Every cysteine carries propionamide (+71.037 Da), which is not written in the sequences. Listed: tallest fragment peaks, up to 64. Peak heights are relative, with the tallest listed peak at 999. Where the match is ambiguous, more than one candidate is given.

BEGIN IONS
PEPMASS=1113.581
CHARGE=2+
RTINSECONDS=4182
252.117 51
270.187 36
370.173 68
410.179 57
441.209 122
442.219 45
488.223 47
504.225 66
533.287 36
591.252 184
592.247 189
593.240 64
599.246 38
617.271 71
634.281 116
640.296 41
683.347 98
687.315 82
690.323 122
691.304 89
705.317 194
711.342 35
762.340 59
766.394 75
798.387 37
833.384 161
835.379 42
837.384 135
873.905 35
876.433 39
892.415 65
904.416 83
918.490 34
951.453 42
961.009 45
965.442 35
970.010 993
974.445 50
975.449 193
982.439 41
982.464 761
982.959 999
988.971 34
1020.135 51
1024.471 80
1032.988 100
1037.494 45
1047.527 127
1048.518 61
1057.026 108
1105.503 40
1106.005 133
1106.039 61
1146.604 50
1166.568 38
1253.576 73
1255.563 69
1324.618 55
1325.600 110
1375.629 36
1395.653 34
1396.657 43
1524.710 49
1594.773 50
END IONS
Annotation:
  970.010 y19 2+
  1047.527 y10
  1057.026 y20 2+
  766.394 b7
  1048.518 y20-NH3 2+
  1146.604 y11
  442.219 b4
  961.009 y19-H2O 2+
  533.287 y5
  918.490 y9
Candidate: ICPGPVQSNIVENSLAGEVTK
Confidence: 75%
Precursor neutral mass: 2225.147 Da

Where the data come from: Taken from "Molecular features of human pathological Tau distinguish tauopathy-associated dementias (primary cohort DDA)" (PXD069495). Sample origin: Homo sapiens. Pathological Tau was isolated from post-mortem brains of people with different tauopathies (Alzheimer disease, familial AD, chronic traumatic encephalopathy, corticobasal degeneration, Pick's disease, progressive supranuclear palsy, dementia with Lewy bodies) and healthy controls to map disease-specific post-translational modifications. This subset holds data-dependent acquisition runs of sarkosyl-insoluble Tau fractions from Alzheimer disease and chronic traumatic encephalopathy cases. Sample conditions: material: cerebral cortex; clinical group: chronic traumatic encephalopathy; extract: sarkosyl-insoluble fraction. Enzymatic digestion was performed using trypsin. Instrument for these spectra: timsTOF Pro.